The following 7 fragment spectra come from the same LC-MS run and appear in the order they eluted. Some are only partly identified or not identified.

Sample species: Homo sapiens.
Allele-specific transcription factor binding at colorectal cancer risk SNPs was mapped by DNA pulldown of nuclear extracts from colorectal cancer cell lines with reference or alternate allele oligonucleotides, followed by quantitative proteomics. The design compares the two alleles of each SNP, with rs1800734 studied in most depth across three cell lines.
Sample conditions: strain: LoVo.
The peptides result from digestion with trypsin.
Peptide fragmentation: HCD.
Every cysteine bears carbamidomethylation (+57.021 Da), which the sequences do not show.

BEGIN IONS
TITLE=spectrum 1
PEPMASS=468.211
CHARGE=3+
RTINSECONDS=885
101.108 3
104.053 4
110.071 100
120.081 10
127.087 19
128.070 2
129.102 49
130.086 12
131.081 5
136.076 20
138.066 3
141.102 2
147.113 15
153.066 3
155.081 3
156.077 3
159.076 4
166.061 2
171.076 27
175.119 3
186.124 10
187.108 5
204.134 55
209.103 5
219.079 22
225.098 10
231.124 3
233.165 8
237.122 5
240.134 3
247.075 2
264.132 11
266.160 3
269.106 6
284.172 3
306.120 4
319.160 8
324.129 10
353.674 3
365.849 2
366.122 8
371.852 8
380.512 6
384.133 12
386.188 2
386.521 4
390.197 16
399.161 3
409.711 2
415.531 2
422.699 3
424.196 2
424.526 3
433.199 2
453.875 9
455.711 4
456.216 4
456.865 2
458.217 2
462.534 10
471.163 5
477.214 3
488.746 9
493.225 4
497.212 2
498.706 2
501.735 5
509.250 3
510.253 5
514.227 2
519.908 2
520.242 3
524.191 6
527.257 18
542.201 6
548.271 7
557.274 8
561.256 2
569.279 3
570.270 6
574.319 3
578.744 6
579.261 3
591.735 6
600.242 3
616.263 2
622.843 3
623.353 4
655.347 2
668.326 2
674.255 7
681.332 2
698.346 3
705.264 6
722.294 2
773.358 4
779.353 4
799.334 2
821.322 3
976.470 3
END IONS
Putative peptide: DMHSAYK(carb)HADGK
Chance of being right: 90%
Alternatives: (carb)-DMHSAYKHADGK 10%
Calculated monoisotopic mass: 1401.6095 Da
Order not shown by the fragments: D1-M2
Peak identities, taking the likeliest candidate: 110.071 -> imm H, 204.134 -> y(2), 129.102 -> y(1)-H2O, 219.079 -> a(2), 136.076 -> imm Y, 527.257 -> y(5), 390.197 -> y(4), 147.113 -> y(1), 384.133 -> b(3), 130.086 -> y(1)-NH3, 264.132 -> y(5)²⁺, 225.098 -> internal HS, 324.129 -> internal HAD, 462.534 -> parent-NH3³⁺, 186.124 -> y(2)-H2O, 319.160 -> y(3), 366.122 -> b(3)-H2O, 542.201 -> b(5), 705.264 -> b(6), 269.106 -> internal MH, 591.735 -> b(10)-NH3²⁺, 524.191 -> b(5)-H2O, 209.103 -> internal HA, 187.108 -> y(2)-NH3, 501.735 -> y(9)-NH3²⁺, 510.253 -> y(9)²⁺, 471.163 -> b(4), 131.081 -> internal SA-CO, 104.053 -> imm M, 159.076 -> internal SA, 509.250 -> y(5)-H2O, 600.242 -> b(10)²⁺, 101.108 -> imm K, 422.699 -> y(7)-NH3²⁺, 386.188 -> y(10)³⁺, 247.075 -> b(2), 681.332 -> y(6)-NH3, 498.706 -> b(8)-NH3²⁺, 458.217 -> y(8)-NH3²⁺

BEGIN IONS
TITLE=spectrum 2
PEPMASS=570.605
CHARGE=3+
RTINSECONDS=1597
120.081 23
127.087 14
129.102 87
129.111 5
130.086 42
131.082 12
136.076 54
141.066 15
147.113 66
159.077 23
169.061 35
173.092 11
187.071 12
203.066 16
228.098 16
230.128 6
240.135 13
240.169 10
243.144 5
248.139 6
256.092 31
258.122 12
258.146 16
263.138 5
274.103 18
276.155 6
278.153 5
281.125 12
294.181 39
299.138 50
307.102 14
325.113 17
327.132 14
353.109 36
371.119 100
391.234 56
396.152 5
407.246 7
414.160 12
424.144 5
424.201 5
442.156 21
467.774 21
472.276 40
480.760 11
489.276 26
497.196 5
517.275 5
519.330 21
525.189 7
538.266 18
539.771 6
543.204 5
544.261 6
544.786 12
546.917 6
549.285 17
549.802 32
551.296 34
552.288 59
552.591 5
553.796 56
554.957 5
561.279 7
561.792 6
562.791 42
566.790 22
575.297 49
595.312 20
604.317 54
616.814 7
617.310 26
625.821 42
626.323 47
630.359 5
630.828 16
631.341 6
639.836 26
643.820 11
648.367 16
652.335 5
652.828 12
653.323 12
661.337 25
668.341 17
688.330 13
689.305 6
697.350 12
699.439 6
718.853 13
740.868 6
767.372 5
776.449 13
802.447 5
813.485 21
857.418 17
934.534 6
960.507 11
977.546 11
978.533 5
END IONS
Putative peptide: EGSDATGDGTK(carb)EKPFK
Chance of being right: 80%
Alternatives: (carb)-EGSDATGDGTKEKPFK 15%
Peak identities, taking the likeliest candidate: 371.119 -> b(4)-H2O, 129.102 -> y(1)-H2O, 147.113 -> y(1), 391.234 -> y(3), 575.297 -> y(10)²⁺, 626.323 -> y(11)²⁺ iso1, 130.086 -> y(1)-NH3, 625.821 -> y(11)²⁺, 294.181 -> y(2), 169.061 -> b(2)-H2O, 256.092 -> b(3)-H2O, 617.310 -> y(11)-NH3²⁺, 489.276 -> y(8)²⁺, 661.337 -> y(12)²⁺, 159.077 -> a(2), 120.081 -> imm F, 566.790 -> y(10)-NH3²⁺, 519.330 -> y(4), 442.156 -> b(5)-H2O, 274.103 -> b(3), 258.146 -> internal EK, 648.367 -> y(5), 203.066 -> internal SD, 718.853 -> y(13)²⁺, 240.135 -> internal EK-H2O, 187.071 -> b(2), 652.828 -> y(12)-NH3²⁺, 480.760 -> y(8)-NH3²⁺, 977.546 -> y(8), 173.092 -> internal AT, 960.507 -> y(8)-NH3, 616.814 -> y(11)-H2O²⁺, 631.341 -> y(5)-NH3, 652.335 -> y(12)-H2O²⁺, 802.447 -> y(6)-NH3, 630.359 -> y(5)-H2O, 543.204 -> b(6)-H2O
Another precursor seems to contribute: YYNKVPVEK (2+, m/z 570.31): 276.155 -> y(2), 327.132 -> b(2), 472.276 -> y(4), 668.341 -> b(5), 699.439 -> y(6), 813.485 -> y(7)

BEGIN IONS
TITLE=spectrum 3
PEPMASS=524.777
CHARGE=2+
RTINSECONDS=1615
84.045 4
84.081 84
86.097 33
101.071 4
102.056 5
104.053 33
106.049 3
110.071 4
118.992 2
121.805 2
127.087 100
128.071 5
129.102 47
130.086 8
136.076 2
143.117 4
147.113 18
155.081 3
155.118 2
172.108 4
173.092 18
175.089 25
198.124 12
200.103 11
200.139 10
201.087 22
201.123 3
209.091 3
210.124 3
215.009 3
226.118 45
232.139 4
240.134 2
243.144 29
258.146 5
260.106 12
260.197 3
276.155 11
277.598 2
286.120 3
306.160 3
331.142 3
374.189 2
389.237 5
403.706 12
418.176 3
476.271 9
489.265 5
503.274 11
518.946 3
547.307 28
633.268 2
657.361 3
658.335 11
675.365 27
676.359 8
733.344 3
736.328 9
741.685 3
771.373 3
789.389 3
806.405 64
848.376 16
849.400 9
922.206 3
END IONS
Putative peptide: (carb)-AKMQASIEK
Chance of being right: 98%
Alternatives: none close
Calculated monoisotopic mass: 1047.5383 Da
Order not shown by the fragments: A1-K2
Peak identities: 84.081 -> imm K-NH3, 806.405 -> y(7), 129.102 -> y(1)-H2O, 226.118 -> b(2)-NH3, 86.097 -> imm L/I, 104.053 -> imm M, 243.144 -> b(2), 547.307 -> y(5), 675.365 -> y(6), 147.113 -> y(1), 260.106 -> internal MQ, 403.706 -> y(7)²⁺, 658.335 -> y(6)-NH3, 200.103 -> internal QA, 276.155 -> y(2), 476.271 -> y(4), 130.086 -> y(1)-NH3, 102.056 -> imm E, 258.146 -> y(2)-H2O, 389.237 -> y(3), 101.071 -> imm Q, 172.108 -> internal QA-CO, 84.045 -> imm E-H2O, 331.142 -> internal MQA, 418.176 -> internal MQAS, 201.123 -> internal SI, 657.361 -> y(6)-H2O, 374.189 -> b(3)

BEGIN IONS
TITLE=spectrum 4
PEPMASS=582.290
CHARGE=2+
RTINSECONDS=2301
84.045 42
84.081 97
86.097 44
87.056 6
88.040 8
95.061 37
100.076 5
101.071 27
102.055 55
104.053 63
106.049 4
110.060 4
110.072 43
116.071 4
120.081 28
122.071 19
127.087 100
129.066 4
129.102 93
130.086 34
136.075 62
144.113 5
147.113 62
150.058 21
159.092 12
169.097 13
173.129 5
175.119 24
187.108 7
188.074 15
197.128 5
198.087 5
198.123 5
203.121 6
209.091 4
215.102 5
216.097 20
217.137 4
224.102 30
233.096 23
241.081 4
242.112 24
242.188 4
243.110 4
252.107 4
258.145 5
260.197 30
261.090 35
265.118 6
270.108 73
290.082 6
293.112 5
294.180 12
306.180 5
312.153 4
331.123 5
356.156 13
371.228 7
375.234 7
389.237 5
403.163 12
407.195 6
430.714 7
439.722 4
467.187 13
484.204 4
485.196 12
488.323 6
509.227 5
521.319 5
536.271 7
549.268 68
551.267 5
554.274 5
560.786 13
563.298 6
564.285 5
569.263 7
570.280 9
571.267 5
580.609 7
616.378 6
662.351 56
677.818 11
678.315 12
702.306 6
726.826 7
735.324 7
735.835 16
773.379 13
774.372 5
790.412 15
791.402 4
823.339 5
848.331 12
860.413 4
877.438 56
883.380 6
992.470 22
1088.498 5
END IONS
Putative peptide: (carb)-KDSQICELK
Chance of being right: 99%
Alternatives: none close
Calculated monoisotopic mass: 1162.5652 Da
Order not shown by the fragments: none
Peak identities: 84.081 -> imm K-NH3, 129.102 -> y(1)-H2O, 270.108 -> b(2)-NH3, 549.268 -> y(4), 147.113 -> y(1), 877.438 -> y(7), 662.351 -> y(5), 102.055 -> imm E, 86.097 -> imm L/I, 84.045 -> imm E-H2O, 130.086 -> y(1)-NH3, 260.197 -> y(2), 101.071 -> imm Q, 992.470 -> y(8), 790.412 -> y(6), 773.379 -> y(6)-NH3, 356.156 -> b(3)-H2O, 403.163 -> internal ICE, 485.196 -> b(4)-NH3, 88.040 -> imm D, 371.228 -> y(3)-H2O, 430.714 -> y(7)-NH3²⁺, 144.113 -> a(1), 331.123 -> internal DSQ, 389.237 -> y(3), 860.413 -> y(7)-NH3, 242.188 -> y(2)-H2O

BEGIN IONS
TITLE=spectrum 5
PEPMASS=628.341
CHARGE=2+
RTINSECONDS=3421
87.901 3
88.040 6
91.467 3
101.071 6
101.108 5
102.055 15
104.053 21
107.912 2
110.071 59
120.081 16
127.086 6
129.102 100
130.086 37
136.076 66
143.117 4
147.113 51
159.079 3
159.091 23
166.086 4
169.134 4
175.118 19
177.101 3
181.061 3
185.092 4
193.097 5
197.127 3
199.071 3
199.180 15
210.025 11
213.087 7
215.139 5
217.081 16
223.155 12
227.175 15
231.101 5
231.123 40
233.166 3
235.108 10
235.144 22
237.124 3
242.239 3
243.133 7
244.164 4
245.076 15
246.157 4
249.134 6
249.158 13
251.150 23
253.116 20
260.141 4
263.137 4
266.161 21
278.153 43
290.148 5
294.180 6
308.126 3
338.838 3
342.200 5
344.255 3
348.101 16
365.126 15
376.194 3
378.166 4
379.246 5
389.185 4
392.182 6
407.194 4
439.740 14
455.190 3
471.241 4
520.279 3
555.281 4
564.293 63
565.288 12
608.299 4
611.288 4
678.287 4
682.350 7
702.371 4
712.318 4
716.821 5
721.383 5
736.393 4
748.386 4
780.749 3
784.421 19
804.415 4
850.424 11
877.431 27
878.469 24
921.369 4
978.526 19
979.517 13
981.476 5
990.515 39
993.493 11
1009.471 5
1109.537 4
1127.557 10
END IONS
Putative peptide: KHLEEVLEMK
Chance of being right: 99%
Alternatives: none close
Calculated monoisotopic mass: 1254.6642 Da
Order not shown by the fragments: E5-V6
Peak identities: 129.102 -> y(1)-H2O, 564.293 -> y(9)²⁺, 110.071 -> imm H, 147.113 -> y(1), 278.153 -> y(2), 990.515 -> y(8), 130.086 -> y(1)-NH3, 877.431 -> y(7), 266.161 -> b(2), 104.053 -> imm M, 978.526 -> b(8), 102.055 -> imm E, 1127.557 -> y(9), 249.134 -> b(2)-NH3, 379.246 -> b(3), 101.108 -> a(1), 342.200 -> internal EVL, 407.194 -> y(3), 389.185 -> y(3)-H2O, 555.281 -> b(9)²⁺, 736.393 -> b(6), 748.386 -> y(6), 471.241 -> internal LEEV, 260.141 -> y(2)-H2O, 520.279 -> y(4)

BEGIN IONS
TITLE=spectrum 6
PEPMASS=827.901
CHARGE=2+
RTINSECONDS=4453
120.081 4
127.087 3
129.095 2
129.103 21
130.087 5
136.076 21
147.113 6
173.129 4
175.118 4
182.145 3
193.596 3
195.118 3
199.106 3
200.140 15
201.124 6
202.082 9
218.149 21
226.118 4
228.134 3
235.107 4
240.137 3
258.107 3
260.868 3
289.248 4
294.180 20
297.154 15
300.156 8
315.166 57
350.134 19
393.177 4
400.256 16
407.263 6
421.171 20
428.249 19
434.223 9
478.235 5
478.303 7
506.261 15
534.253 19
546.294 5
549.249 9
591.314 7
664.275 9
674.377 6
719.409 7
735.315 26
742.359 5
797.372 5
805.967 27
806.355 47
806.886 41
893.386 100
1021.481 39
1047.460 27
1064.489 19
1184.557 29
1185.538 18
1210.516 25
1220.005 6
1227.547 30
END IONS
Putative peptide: LSNLYK(carb)SAADDSEAK
Chance of being right: 99%
Alternatives: none close
Calculated monoisotopic mass: 1653.7846 Da
Order not shown by the fragments: L1-S2, S12-E13
Peak identities: 893.386 -> y(9), 315.166 -> b(3), 806.355 -> y(8), 1227.547 -> y(11), 1047.460 -> y(10)-NH3, 735.315 -> y(7), 1210.516 -> y(11)-NH3, 136.076 -> imm Y, 129.103 -> y(1)-H2O, 218.149 -> y(2), 1064.489 -> y(10), 428.249 -> b(4), 400.256 -> a(4), 297.154 -> b(3)-H2O, 200.140 -> y(2)-H2O, 664.275 -> y(6), 549.249 -> y(5), 434.223 -> y(4), 202.082 -> internal SN, 591.314 -> b(5), 201.124 -> b(2), 147.113 -> y(1), 130.087 -> y(1)-NH3, 173.129 -> a(2), 228.134 -> internal NL, 258.107 -> internal AAD

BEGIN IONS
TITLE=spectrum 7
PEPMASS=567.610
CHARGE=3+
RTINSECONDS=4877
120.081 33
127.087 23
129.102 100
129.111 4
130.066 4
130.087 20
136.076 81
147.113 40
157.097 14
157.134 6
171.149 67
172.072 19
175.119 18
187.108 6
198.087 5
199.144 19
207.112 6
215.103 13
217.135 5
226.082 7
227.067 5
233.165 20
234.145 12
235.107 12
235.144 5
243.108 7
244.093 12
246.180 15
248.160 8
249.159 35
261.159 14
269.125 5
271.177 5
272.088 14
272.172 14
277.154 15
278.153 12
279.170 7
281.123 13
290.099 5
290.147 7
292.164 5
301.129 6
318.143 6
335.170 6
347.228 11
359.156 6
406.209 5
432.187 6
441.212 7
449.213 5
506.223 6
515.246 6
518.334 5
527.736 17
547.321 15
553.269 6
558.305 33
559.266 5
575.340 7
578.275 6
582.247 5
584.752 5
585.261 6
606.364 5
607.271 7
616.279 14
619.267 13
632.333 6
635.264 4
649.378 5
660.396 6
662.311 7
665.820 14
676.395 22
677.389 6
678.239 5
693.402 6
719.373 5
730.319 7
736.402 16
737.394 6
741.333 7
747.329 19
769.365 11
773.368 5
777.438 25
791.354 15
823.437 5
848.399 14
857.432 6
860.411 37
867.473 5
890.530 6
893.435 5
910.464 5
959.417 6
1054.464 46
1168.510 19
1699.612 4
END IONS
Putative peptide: (carb)-VVYKNPSEYHYMK
Chance of being right: 99%
Alternatives: none close
Calculated monoisotopic mass: 1699.8028 Da
Order not shown by the fragments: V1-K4, P6-E8
Peak identities: 129.102 -> y(1)-H2O, 136.076 -> imm Y, 1054.464 -> y(8), 147.113 -> y(1), 130.087 -> y(1)-NH3, 1168.510 -> y(9), 527.736 -> y(8)²⁺, 278.153 -> y(2), 741.333 -> y(5), 441.212 -> y(3), 553.269 -> b(9)-H2O²⁺, 578.275 -> y(4), 406.209 -> internal YKN, 584.752 -> y(9)²⁺